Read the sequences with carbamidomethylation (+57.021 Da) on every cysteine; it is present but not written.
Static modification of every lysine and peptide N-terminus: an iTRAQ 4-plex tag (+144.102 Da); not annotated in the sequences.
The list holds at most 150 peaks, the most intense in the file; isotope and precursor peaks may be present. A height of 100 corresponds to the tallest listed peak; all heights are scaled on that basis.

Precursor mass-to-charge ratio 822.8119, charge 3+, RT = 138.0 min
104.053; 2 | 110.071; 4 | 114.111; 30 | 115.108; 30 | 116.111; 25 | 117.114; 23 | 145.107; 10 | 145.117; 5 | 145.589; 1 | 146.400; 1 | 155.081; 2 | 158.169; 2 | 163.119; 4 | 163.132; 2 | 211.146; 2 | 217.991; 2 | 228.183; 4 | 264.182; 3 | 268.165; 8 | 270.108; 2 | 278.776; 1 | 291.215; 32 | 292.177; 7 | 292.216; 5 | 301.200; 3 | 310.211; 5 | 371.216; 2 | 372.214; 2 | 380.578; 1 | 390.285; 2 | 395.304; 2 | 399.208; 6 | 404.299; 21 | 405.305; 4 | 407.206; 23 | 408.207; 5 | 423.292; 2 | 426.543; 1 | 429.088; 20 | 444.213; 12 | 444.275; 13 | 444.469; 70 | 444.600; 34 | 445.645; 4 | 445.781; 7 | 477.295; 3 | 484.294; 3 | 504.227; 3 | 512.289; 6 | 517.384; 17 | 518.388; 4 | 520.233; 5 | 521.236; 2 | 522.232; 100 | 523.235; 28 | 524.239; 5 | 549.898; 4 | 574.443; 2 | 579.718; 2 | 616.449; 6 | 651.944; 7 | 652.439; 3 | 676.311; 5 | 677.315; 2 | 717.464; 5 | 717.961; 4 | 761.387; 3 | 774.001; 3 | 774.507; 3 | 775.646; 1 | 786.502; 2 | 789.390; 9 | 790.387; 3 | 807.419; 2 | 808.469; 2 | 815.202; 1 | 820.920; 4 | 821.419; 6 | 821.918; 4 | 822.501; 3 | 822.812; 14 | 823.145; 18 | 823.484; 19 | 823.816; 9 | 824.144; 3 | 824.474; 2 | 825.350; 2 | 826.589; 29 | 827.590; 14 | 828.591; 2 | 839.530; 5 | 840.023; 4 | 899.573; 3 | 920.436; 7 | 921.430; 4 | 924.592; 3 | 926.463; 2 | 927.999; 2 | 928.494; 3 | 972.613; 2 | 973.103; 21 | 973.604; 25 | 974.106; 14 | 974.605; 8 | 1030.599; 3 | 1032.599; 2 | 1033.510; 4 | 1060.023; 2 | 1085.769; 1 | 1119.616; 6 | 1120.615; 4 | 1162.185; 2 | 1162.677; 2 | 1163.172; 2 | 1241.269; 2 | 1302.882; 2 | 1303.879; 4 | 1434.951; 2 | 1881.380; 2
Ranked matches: {"FDDPGLMLMGFKPLVLLK": "confident"}
Formula: C109[13C]9H192N23[15N]3O26S2 | Calculated monoisotopic mass: 2465.4156 Da | Precursor mass error: -0.7 ppm | Matched intensity: 69% | Bond coverage: 15 of 17 | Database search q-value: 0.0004 | From protein: X-ray repair cross-complementing protein 6 (XRCC6, P12956) | Observed mass: 2465.414 Da
Peak annotations: 104.053 is imm M, 114.111 is reporter ion, 115.108 is reporter ion, 116.111 is reporter ion, 117.114 is reporter ion, 155.081 is internal-PG, 211.146 is internal-PL, 264.182 is a(1), 268.165 is internal-PGL, 270.108 is internal-DPG, 291.215 is y(1), 292.177 is b(1), 292.216 is y(1) 13C, 310.211 is internal-PLV, 399.208 is internal-PGLM, 404.299 is y(2), 405.305 is y(2) 13C, 407.206 is b(2), 408.207 is b(2) 13C, 477.295 is internal-GFK, 504.227 is b(3)-H2O, 512.289 is internal-PGLML, 517.384 is y(3), 518.388 is y(3) 13C, 522.232 is b(3), 523.235 is b(3) 13C, 524.239 is b(3) 13C2, 549.898 is y(7)²⁺, 616.449 is y(4), 651.944 is y(9)²⁺, 676.311 is b(5), 677.315 is b(5) 13C, 717.464 is y(10)²⁺, 717.961 is y(10)²⁺ 13C, 774.001 is y(11)²⁺, 774.507 is y(11)²⁺ 13C, 789.390 is b(6), 790.387 is b(6) 13C, 820.920 is b(12)²⁺, 821.419 is b(12)²⁺ 13C, 821.918 is b(12)²⁺ 13C2, 822.812 is precursor³⁺, 823.145 is precursor³⁺ 13C, 823.484 is precursor³⁺ 13C2, 823.816 is precursor³⁺ 13C3, 826.589 is y(6), 827.590 is y(6) 13C, 828.591 is y(6) 13C2, 839.530 is y(12)²⁺, 920.436 is b(7), 924.592 is y(14)²⁺, 973.103 is y(15)²⁺, 973.604 is y(15)²⁺ 13C, 974.106 is y(15)²⁺ 13C2, 974.605 is y(15)²⁺ 13C3, 1033.510 is b(8), 1302.882 is y(9)

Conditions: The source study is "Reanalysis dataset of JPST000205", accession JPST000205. Sample origin: Homo sapiens. Experimental condition: strain: HCT116; material: cells; health: colorectal cancer; itraq mix: metastatic clone (116, 117) vs non-metastatic parent clone (114, 115). The proteins had been digested by trypsin. The experiment used LTQ Orbitrap Velos as its mass spectrometer.